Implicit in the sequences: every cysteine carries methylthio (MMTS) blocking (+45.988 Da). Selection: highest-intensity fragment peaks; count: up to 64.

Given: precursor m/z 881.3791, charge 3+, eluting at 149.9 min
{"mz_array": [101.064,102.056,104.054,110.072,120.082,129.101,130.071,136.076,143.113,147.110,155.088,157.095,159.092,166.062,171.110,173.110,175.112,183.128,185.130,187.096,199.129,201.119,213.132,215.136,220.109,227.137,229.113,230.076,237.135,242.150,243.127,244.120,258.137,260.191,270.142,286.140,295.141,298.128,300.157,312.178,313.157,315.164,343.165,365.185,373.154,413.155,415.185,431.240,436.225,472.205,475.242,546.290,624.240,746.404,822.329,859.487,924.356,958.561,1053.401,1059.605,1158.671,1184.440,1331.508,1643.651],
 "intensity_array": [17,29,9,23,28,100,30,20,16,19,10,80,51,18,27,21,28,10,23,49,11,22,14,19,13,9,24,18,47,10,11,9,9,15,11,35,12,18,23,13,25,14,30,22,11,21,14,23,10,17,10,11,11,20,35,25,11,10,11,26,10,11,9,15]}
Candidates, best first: {"GVEWDAVELPSQFMENWCYHR": "99%"}
Molecular formula: C118H164N30O34S3
Monoisotopic mass: 2641.1188 Da
Cleavages seen: 10 of 20
Measured neutral mass: 2641.115 Da
Interpreted peaks: 102.06 immonium E, 104.05 immonium M, 110.07 immonium H, 120.08 immonium F, 129.10 a2, 136.08 immonium Y, 157.10 b2, 159.09 immonium W, 286.14 b3, 300.16 AVE internal, 312.18 y2, 415.19 DAVE internal, 475.24 y3, 624.24 y4, 822.33 y12²⁺, 924.36 y6, 1053.40 y7, 1184.44 y8, 1331.51 y9, 1643.65 y12

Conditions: The sample comes from Solanum tuberosum. Recorded for this sample: material: tuber tissue. The sample was digested using trypsin. Instrument of acquisition: Q Exactive.